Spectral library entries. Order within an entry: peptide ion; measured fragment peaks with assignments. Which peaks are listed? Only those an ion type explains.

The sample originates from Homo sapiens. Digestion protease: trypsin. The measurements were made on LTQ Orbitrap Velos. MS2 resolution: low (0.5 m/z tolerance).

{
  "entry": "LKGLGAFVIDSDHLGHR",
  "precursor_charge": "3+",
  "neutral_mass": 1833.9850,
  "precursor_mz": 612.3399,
  "peakList": {"369.17": [0.107, "y(3)+"], "568.86": [0.152, "y(16)-H2O+++"], "574.74": [0.163, "y(10)++ or y(16)+++"], "712.44": [0.364, "y(13)++"], "733.95": [0.044, "b(14)++"], "762.62": [0.048, "b(15)++"], "788.43": [0.108, "y(15)-H2O++"], "797.31": [1.000, "y(15)++"], "821.50": [0.042, "y(7)+"], "1014.51": [0.041, "b(10)+"], "1049.49": [0.064, "y(9)+"]}
}
ID confidence: 99%

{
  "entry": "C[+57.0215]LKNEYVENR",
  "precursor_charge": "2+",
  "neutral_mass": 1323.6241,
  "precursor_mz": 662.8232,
  "peakList": {"246.09": [0.186, "a(2)+"], "272.18": [0.068, "y(2)-NH3+"], "273.99": [0.098, "b(2)+"], "289.23": [0.346, "y(2)+"], "418.32": [0.157, "y(3)+"], "498.31": [0.040, "b(4)-H2O+"], "517.02": [0.214, "y(4)+"], "526.41": [0.516, "y(8)++"], "645.52": [0.660, "b(5)+"], "646.41": [0.103, "b(5)+ 13C"], "653.66": [0.935, "prec-H2O++"], "680.34": [0.263, "y(5)+"], "681.33": [0.103, "y(5)+ 13C"], "808.33": [0.036, "b(6)+"], "809.35": [0.300, "y(6)+"], "810.35": [0.094, "y(6)+ 13C"], "890.39": [0.037, "b(7)-NH3+"], "907.39": [0.126, "b(7)+"], "923.33": [1.000, "y(7)+"], "924.47": [0.277, "y(7)+ 13C"], "1019.25": [0.107, "b(8)-NH3+"], "1034.54": [0.052, "y(8)-NH3+"], "1036.38": [0.090, "b(8)+"], "1037.43": [0.039, "b(8)+ 13C"], "1051.45": [0.349, "y(8)+"], "1052.40": [0.108, "y(8)+ 13C"]}
}
ID confidence: 99%

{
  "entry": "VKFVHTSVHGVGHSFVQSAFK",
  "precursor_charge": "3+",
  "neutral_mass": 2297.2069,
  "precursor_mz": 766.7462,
  "peakList": {"375.29": [0.120, "b(3)+"], "403.18": [0.197, "y(11)+++"], "596.67": [0.141, "b(11)++"], "609.10": [0.061, "y(17)+++"], "624.81": [0.105, "b(12)++"], "632.16": [0.102, "y(12)++"], "679.28": [0.111, "y(6)+"], "691.22": [0.372, "y(19)+++"], "700.70": [0.141, "y(13)++"], "727.91": [0.126, "b(14)-H2O++ or y(20)-H2O+++"], "733.88": [0.236, "y(20)+++"], "737.33": [0.080, "b(14)++"], "750.28": [0.097, "y(14)++"], "826.40": [0.150, "y(7)+"], "844.59": [0.335, "y(16)++"], "860.04": [0.076, "b(16)++"], "913.29": [1.000, "y(8)+ or y(17)++"], "958.53": [0.081, "b(18)-H2O++"], "962.67": [0.483, "y(18)++"], "1018.56": [0.083, "b(9)-NH3+"], "1035.83": [0.714, "y(19)++ or b(9)+"], "1050.57": [0.077, "y(9)+"], "1107.39": [0.149, "y(10)+"], "1108.28": [0.113, "y(10)+ 13C"]}
}
ID confidence: 99%